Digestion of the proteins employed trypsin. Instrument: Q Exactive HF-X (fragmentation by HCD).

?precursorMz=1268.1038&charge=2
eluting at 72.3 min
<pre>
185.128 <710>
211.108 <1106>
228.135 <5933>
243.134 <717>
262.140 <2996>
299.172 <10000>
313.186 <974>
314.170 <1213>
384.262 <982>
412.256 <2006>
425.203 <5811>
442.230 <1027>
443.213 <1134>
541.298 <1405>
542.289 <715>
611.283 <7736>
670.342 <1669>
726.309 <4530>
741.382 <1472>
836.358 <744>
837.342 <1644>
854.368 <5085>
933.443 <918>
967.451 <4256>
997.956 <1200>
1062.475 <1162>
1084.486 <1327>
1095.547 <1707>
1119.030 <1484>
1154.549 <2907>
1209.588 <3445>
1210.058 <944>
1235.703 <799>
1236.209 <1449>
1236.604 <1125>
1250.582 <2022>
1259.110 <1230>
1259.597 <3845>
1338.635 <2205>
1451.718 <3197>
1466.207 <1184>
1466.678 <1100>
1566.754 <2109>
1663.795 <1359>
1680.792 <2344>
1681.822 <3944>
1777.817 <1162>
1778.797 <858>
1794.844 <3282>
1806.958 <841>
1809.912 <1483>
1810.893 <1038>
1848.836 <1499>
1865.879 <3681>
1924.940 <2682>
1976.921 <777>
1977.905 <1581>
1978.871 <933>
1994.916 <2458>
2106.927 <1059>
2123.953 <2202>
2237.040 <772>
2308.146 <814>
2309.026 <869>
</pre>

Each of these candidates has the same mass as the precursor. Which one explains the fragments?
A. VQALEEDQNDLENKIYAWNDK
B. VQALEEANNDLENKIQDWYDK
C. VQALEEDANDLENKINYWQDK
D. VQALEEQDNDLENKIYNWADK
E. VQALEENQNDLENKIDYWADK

Answer: B
Matched b and y ions stand at 15 for A, 32 for B, 15 for C, 15 for D and 15 for E.

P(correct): 0.99
Interpreted peaks: 262.140 y2 +DK, 425.203 y3 +Y, 611.283 y4 +W, 726.309 y5 +D, 854.368 y6 +Q, 967.451 y7 +I, 1095.547 y8 +K, 1209.588 y9 +N, 1338.635 y10 +E, 1451.718 y11 +L, 1566.754 y12 +D, 1680.792 y13 +N, 1794.844 y14 +N, 1865.879 y15 +A, 933.443 y15(2+), 1994.916 y16 +E, 997.956 y16(2+), 2123.953 y17 +E, 1062.475 y17(2+), 2237.040 y18 +L, 1119.030 y18(2+), 1154.549 y19(2+) +A, 228.135 b2 +VQ, 299.172 b3 +A, 412.256 b4 +L, 541.298 b5 +E, 670.342 b6 +E, 741.382 b7 +A, 1084.486 b10 +NND, 1681.822 b15, 1809.912 b16 +Q, 1924.940 b17 +D, 836.358 y6-H2O, 837.342 y6-NH3, 1777.817 y14-NH3, 1848.836 y15-NH3, 1976.921 y16-H2O, 1977.905 y16-NH3, 2106.927 y17-NH3, 1210.058 y20-NH3(2+), 211.108 b2-NH3, 384.262 a4, 1259.110 p-H2O(2+), 1259.597 p-NH3(2+), 185.128 int. AL, 243.134 int. LE, 313.186 int. QAL, 314.170 int. ALE, 442.230 int. QALE, 443.213 int. ALEE